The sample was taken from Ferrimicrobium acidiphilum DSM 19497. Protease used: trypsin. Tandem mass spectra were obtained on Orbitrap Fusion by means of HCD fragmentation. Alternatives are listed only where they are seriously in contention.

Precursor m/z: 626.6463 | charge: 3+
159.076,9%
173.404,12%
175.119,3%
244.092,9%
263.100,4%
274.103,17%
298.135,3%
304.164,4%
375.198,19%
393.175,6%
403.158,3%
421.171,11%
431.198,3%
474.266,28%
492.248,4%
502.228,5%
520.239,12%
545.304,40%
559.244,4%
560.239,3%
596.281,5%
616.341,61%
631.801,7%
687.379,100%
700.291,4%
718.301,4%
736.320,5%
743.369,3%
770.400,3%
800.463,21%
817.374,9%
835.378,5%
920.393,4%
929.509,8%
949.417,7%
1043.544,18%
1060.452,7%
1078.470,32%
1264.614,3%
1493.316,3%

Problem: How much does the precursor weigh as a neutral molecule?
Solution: Computed: 1876.917 Da. Method: (m/z − 1.00728) × 3.

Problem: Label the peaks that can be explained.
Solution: 175.119 y1 | 304.164 y2 | 375.198 y3 | 474.266 y4 | 545.304 y5 | 616.341 y6 | 687.379 y7 | 800.463 y8 | 929.509 y9 | 1043.544 y10 | 159.076 b2 | 274.103 b3 | 421.171 b4 | 520.239 b5 | 736.320 b7 | 835.378 b8 | 949.417 b9 | 1078.470 b10 | 403.158 b4-H2O | 502.228 b5-H2O | 718.301 b7-H2O | 817.374 b8-H2O | 1060.452 b10-H2O | 393.175 a4 | 492.248 a5 | 244.092 int. NE | 263.100 int. DF

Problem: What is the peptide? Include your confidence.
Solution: SADFVN(deam)TVNEIAAAVAER
Conf.: very likely

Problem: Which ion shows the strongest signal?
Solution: That peak, m/z 687.379, is y7: the last 7 residues (AAAVAER), charge 1+.